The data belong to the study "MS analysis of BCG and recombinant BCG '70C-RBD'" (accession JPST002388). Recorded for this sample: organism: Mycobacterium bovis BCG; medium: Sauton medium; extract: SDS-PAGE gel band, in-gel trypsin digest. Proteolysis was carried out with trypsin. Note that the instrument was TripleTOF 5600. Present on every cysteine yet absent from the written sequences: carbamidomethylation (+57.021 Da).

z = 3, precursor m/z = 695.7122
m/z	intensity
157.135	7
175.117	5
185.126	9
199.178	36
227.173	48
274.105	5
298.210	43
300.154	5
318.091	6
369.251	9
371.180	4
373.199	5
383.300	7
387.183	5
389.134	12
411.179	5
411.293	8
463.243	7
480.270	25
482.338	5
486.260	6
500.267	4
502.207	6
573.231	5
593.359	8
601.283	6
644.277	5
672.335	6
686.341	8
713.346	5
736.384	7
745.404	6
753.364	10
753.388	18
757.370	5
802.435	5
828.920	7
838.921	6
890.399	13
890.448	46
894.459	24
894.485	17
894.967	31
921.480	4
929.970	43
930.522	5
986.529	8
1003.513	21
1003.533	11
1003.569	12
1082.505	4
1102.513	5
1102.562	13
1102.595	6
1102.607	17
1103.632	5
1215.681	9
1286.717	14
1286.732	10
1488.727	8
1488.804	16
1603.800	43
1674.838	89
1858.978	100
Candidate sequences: {"LLALADSDAIVLHCLPAHR": "very high, 99%"}
Mods: only the fixed ones
Molecular formula: C92H153N27O26S
Calculated monoisotopic mass: 2084.1201 Da
Share of listed intensity explained: 77%
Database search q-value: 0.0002
Neutral mass: 2084.115 Da
Peak identities: 1858.978 [y17], 1674.838 [y15], 227.173 [b2], 890.448 [y7], 298.210 [b3], 929.970 [y17++], 1603.800 [y14], 199.178 [a2], 894.967 [y16++ isotope], 480.270 [y4], 894.459 [y16++], 753.388 [y6], 1488.804 [y13], 1286.717 [y11], 389.134 [int(ADSD)], 1003.533 [y8], 1215.681 [y10], 185.126 [int(LA)], 369.251 [int(LALA)], 986.529 [y18++], 593.359 [y5], 411.293 [b4], 736.384 [y6-NH3], 383.300 [a4], 157.135 [int(LA-CO)], 463.243 [y4-NH3], 828.920 [y15-H2O++], 1102.595 [y9], 318.091 [int(DSD)], 802.435 [y14++], 300.154 [int(LAD)], 274.105 [int(ADS)], 482.338 [b5], 175.117 [y1], 387.183 [int(LADS)], 411.179 [int(LHC)], 371.180 [int(CLP)], 921.480 [y17-NH3++]